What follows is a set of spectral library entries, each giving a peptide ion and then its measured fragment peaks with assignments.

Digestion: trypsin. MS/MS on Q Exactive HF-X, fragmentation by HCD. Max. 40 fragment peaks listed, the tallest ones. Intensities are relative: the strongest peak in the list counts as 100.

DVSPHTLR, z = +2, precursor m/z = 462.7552
102.0566;16,
110.0732;12 (imm. H),
112.0888;8 (imm. R-NH3),
120.0824;8,
129.1040;40,
130.0880;9,
136.0635;10,
136.0773;28,
147.1141;14,
175.1214;28 (y1),
185.0941;11 (int SP),
187.1101;100 (a2),
215.1054;47 (b2),
248.1631;14,
254.6563;9 (y4-H2O 2+),
263.6614;56 (y4 2+),
276.1693;18,
302.1400;8 (b3),
303.1845;10 (y5-H2O 2+),
304.1805;12,
312.1887;58 (y5 2+),
338.1635;12,
346.7006;12 (y6-H2O 2+),
355.7056;40 (y6 2+),
369.7098;19,
389.2570;16 (y3),
418.2249;26,
439.2349;32,
444.7364;8,
445.2336;10,
453.7475;7 (precursor-H2O 2+),
454.2369;21 (precursor-NH3 2+),
519.2778;14,
526.3145;21 (y4),
547.2685;20,
554.2755;9,
587.3359;15,
623.3722;63 (y5),
710.4037;62 (y6),
738.3097;18
Confidence: 0.99

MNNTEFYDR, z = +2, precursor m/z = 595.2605
104.0545;20 (imm. M),
129.1041;6,
136.0775;4 (imm. Y),
147.1146;8,
157.0994;6,
159.1149;8,
175.1211;10 (y1),
185.0941;8,
187.1102;100,
187.1460;13,
201.0717;5,
215.1055;79,
215.1406;17,
229.0673;5 (b2-NH3),
246.0937;11 (b2),
328.1903;14,
374.2444;9,
429.2407;6,
453.2146;7 (y3),
502.7350;69,
503.2303;7,
546.2512;7,
560.3116;12,
586.8021;4,
600.2843;14 (y4),
664.2823;6,
674.3550;16,
716.3298;4,
729.3251;11 (y5),
761.3879;56,
820.3779;14,
830.3795;9 (y6),
845.4138;5,
862.4369;98,
907.4098;19,
927.3970;4 (y7-NH3),
944.4223;14 (y7),
975.5220;35,
1004.4601;14,
1058.4683;7 (y8)
Confidence: 0.99

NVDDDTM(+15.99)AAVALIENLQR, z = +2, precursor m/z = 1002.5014
129.1039;7,
133.0875;15,
136.0773;13,
175.1216;17 (y1),
186.1260;41 (a2),
214.1212;24 (b2),
229.1206;11,
300.9232;10,
303.1807;13 (y2),
530.3107;24 (y4),
659.3550;51 (y5),
660.2542;7 (b6),
660.3664;9,
674.3686;9,
736.2540;8,
746.8734;7,
772.4409;56 (y6),
846.4309;9,
878.3258;8 (b8),
885.5269;46 (y7),
931.3632;7 (b9-H2O),
932.3456;9 (b9-NH3),
949.3638;12 (b9),
956.5649;100 (y8),
968.4926;8,
970.5062;11 (precursor-CH4SO 2+),
1048.4343;8 (b10),
1055.6359;58 (y9),
1126.6760;43 (y10),
1136.5647;9,
1154.5892;7,
1155.6063;7,
1197.7129;42 (y11),
1278.6482;8,
1280.7428;8 (y12-CH4SO),
1344.7534;12 (y12),
1373.6748;8,
1374.6826;16,
1381.7910;7 (y13-CH4SO),
1445.7712;7
Confidence: 0.99

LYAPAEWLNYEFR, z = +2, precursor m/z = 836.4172
102.0566;8 (imm. E),
136.0774;41 (imm. Y),
141.1040;28 (int AP-CO),
143.1199;9,
169.0993;47 (int AP),
175.1211;16 (y1),
187.1464;20,
215.1418;17,
240.1372;10 (int APA),
249.1627;88 (a2),
277.1581;100 (b2),
298.1439;42 (int PAE),
300.9272;8,
319.1638;12,
322.1915;21 (y2),
348.1964;18 (b3),
369.1811;10 (int APAE),
418.2356;10,
431.2016;8,
451.2335;11 (y3),
484.2247;13 (int PAEW),
529.3515;9,
544.2791;11,
597.3071;9 (int PAEWL),
614.3010;15 (y4),
662.8284;70 (y10 2+),
698.3465;23 (y11 2+),
728.3444;43 (y5),
841.4307;45 (y6),
928.5355;22,
999.5707;21,
1027.5116;53 (y7),
1127.6268;11,
1130.5515;10,
1156.5568;37 (y8),
1201.5614;16,
1206.6101;9,
1227.5953;29 (y9),
1324.6495;91 (y10),
1395.6866;27 (y11)
Confidence: 0.90